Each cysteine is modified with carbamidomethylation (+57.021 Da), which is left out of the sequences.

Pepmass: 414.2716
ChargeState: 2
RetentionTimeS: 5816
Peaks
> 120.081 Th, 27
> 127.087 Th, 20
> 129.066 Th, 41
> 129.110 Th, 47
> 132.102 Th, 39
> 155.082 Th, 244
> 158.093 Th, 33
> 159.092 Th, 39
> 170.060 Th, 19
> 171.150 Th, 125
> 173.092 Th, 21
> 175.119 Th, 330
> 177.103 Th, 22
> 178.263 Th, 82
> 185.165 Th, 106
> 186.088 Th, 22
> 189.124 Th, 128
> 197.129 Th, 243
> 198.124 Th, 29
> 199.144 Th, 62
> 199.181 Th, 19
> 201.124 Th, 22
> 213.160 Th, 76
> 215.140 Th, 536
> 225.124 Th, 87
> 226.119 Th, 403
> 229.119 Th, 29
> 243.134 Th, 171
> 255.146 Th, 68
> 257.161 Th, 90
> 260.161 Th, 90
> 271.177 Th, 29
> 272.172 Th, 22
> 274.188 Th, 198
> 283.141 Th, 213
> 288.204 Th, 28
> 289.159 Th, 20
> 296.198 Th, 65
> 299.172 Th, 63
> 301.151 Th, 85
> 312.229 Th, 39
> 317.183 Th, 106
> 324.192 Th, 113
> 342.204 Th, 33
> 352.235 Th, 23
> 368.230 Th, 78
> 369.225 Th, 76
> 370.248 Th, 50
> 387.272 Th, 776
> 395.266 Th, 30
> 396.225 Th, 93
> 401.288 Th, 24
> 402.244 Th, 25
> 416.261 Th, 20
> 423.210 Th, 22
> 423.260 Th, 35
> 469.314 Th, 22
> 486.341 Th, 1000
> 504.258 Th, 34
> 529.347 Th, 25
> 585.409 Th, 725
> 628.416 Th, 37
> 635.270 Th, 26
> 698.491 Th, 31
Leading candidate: ELVVLVR
Probability: 0.99
Chemical formula: C38H70N10O10
Precursor mass error: +1.2 ppm
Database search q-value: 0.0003
Protein: GDP-mannose pyrophosphatase (RHE_CH01485, Q2KA48)
Location: 61-67
Observed mass: 826.529 Da
Annotation: 158.093 y1-NH3 | 171.150 int(VV-CO) | 175.119 y1 | 185.165 int(LV-CO) | 199.144 int(VV) | 213.160 int(LV) | 215.140 a2 | 225.124 b2-H2O | 243.134 b2 | 257.161 y2-NH3 | 274.188 y2 | 312.229 int(LVV) | 324.192 b3-H2O | 342.204 b3 | 370.248 y3-NH3 | 387.272 y3 | 423.260 b4-H2O | 469.314 y4-NH3 | 486.341 y4 | 585.409 y5 | 698.491 y6

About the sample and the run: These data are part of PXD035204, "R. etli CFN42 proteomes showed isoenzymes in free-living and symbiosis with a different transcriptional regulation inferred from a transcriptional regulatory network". Taxon: Rhizobium etli CFN 42. Recorded for this sample: strain: CFN42; material: free-living cells; setting: free-living culture; time: 6 h growth; medium: minimal medium with ammonium chloride and succinate. The enzyme used for digestion was trypsin. The mass spectrometer used was LTQ, with HCD as the fragmentation method.